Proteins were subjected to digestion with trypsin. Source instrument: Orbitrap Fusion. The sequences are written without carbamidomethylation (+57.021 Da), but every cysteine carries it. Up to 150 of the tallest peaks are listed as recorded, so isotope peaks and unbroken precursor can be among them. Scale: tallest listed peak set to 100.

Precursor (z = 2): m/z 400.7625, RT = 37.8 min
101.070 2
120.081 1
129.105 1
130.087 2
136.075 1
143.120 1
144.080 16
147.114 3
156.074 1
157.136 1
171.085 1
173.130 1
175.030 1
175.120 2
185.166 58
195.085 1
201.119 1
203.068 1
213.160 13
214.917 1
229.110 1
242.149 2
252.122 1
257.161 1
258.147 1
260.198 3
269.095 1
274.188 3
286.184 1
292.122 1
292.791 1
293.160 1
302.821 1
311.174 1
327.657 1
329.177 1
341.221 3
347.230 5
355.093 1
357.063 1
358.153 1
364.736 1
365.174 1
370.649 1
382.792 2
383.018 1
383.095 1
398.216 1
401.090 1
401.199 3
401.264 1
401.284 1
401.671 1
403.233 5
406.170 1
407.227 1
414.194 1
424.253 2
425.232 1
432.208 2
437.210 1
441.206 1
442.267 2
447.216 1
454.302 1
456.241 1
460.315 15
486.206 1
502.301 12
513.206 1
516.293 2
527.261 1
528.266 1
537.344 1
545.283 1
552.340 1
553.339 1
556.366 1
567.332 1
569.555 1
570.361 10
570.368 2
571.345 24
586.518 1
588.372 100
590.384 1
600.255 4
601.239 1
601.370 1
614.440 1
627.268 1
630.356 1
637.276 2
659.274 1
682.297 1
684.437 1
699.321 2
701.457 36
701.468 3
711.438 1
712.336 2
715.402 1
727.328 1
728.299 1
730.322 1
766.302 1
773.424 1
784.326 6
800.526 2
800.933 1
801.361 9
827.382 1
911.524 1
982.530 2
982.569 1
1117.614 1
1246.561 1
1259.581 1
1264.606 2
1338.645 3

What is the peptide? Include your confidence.
1. VIQLSIK (0.99)

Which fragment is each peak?
y1 +K at 147.11, y2 +I at 260.20, y3 +S at 347.23, y4 +L at 460.32, y5 +Q at 588.37, y6 +I at 701.46, b2 +VI at 213.16, b3 +Q at 341.22, b4 +L at 454.30, y1-NH3 at 130.09, y5-H2O at 570.36, y5-NH3 at 571.35, y6-NH3 at 684.44, a2 at 185.17, parent at 800.53, int. IQ at 242.15, int. IQLS at 442.27, immonium Q at 101.07

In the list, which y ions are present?
y1, y2, y3, y4, y5 and y6.

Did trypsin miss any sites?
None were missed.

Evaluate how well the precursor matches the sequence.
By calculation the m/z is 400.7656, which means an error of -7.9 ppm.

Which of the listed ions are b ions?
b2, b3 and b4.